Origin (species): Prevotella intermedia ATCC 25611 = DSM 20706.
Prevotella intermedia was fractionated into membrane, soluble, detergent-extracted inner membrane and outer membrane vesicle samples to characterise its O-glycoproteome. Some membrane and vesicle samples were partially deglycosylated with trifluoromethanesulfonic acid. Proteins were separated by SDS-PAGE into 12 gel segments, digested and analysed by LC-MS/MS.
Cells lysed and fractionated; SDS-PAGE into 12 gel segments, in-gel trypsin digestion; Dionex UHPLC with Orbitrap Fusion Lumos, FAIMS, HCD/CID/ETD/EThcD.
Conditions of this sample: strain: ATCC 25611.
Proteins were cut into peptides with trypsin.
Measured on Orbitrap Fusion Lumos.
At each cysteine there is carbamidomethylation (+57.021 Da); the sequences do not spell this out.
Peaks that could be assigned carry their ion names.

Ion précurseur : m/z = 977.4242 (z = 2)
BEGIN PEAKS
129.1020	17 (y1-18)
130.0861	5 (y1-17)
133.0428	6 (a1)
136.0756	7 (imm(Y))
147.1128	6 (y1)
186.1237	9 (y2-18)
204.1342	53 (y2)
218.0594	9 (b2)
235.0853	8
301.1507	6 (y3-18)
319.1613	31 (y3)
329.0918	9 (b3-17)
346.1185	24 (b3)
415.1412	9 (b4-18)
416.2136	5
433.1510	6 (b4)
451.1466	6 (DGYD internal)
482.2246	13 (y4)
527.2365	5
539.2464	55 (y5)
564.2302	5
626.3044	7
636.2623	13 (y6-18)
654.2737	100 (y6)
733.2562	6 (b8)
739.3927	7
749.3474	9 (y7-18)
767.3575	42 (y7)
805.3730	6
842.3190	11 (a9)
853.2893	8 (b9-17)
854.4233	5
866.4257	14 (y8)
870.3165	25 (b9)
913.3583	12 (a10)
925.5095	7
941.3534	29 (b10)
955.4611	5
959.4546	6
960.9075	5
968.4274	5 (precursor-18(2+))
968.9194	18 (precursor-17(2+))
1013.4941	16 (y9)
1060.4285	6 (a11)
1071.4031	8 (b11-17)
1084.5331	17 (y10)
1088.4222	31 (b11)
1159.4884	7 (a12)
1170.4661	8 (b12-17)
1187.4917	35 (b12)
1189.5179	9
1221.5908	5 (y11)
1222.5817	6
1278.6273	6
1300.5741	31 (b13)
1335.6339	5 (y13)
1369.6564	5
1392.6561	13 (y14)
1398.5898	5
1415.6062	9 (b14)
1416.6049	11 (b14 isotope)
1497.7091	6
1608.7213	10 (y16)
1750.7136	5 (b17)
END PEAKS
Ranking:
1. CGQSEGGGHAFVIDGYDGK, confident
Chemical formula: C82H120N24O30S
Mass error: +0.8 ppm
Backbone bonds with an ion: 16 of 18
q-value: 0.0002
Observed mass: 1952.834 Da
Order taken from the database: C1-G2